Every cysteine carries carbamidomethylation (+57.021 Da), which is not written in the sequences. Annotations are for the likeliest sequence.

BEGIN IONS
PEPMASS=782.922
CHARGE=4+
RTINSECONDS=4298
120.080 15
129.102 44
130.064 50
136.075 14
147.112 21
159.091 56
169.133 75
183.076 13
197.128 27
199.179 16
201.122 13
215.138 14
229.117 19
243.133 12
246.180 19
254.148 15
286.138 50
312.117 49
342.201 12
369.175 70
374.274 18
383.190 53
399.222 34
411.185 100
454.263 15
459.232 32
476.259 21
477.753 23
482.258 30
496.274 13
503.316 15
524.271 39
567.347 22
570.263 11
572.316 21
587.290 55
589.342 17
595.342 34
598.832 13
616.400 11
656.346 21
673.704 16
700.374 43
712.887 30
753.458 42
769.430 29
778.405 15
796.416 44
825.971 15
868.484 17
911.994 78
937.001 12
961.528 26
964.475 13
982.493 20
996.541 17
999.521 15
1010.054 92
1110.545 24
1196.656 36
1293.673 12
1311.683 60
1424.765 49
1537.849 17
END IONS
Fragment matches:
147.11	y1 +K
246.18	y2 +V
374.27	y3 +K
503.32	y4 +E
616.40	y5 +L
753.46	y6 +H
868.48	y7 +D
996.54	y8 +Q
1196.66	y10 +SL
598.83	y10(2+)
1311.68	y11 +D
656.35	y11(2+)
1424.77	y12 +I
712.89	y12(2+)
1537.85	y13 +L
769.43	y13(2+)
825.97	y14(2+) +L
911.99	y16(2+) +GD
961.53	y17(2+) +V
1010.05	y18(2+) +P
673.70	y18(3+)
183.08	b2 +(-17.03)-QA
312.12	b3 +E
411.19	b4 +V
524.27	b5 +I
796.42	b8 +KGS
982.49	b9 +W
1110.55	b10 +Q
129.10	y1-18
1293.67	y11-18
964.48	b9-18
383.19	a4
496.27	a5
169.13	int. PV-28
197.13	int. PV
201.12	int. SL
215.14	int. LE-28
229.12	int. EV
243.13	int. LE
254.15	int. PVG
286.14	int. GDL
342.20	int. EVI
369.18	int. PVGD
399.22	int. GDLL
459.23	int. KGSW
482.26	int. PVGDL
595.34	int. PVGDLL
159.09	imm(W)
Rank 1: (-17.03)-QAEVIKGSWQPVGDLLIDSLQDHLEKVK
Chance of being right: 99%
Modifications: cyclisation to pyroglutamate on the N-terminus
Calculated monoisotopic mass: 3127.6554 Da
Explained intensity: 81%
Bond coverage: 22 of 27
Protein's organism: Homo sapiens
Residues the ladder does not order: Q1-A2, K6-S8, G13-D14, S19-L20

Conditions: The sample was taken from Homo sapiens. Recorded for this sample: clinical group: histologically normal; time: fetal; material: heart; extract: basic reversed-phase peptide fractionation; method: basic reversed-phase fractionation, LTQ Orbitrap Elite; fraction: 18. The peptides come from proteins digested with trypsin. The peptide ions were fragmented by HCD.